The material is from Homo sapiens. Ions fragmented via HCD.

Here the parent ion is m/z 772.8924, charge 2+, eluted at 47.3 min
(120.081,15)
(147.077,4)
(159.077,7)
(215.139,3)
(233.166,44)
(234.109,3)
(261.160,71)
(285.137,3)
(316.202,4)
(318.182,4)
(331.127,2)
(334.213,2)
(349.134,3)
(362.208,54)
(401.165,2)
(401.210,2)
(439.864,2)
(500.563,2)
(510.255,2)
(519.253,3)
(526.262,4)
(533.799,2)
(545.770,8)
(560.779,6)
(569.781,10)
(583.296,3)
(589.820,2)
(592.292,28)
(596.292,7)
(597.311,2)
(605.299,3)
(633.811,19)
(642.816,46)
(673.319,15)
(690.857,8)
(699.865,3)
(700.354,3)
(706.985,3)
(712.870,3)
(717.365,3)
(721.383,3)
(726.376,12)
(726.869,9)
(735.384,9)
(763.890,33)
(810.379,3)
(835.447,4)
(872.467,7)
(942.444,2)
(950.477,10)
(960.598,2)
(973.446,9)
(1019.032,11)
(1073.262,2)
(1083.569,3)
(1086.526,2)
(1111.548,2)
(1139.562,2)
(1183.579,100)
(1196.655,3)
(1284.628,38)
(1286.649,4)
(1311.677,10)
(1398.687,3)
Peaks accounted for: 147.077 = y2 +AG, 234.109 = y3 +S, 349.134 = y4 +D, 673.319 = y7 +PNI, 810.379 = y8 +H, 973.446 = y9 +Y, 1086.526 = y10 +I, 1183.579 = y11 +P, 592.292 = y11++, 1284.628 = y12 +T, 642.816 = y12++, 261.160 = b2 +FL, 362.208 = b3 +T, 872.467 = b7, 1083.569 = b9 +PN, 1196.655 = b10 +I, 1311.677 = b11 +D, 699.865 = b12++ +S, 735.384 = b13++ +A, 331.127 = y4-H2O, 583.296 = y11-H2O++, 633.811 = y12-H2O++, 589.820 = b10-H2O++, 690.857 = b12-H2O++, 726.376 = b13-H2O++, 726.869 = b13-NH3++, 233.166 = a2, 334.213 = a3, 763.890 = precursor-H2O++, 159.077 = SA internal, 215.139 = LT internal, 120.081 = Imm-F
Likeliest peptide: FLTPIYHPNIDSAG
Conf.: very high
Modified residues: none
Precursor error: +2.0 ppm
Backbone bonds with an ion: 11 of 13
Species: Homo sapiens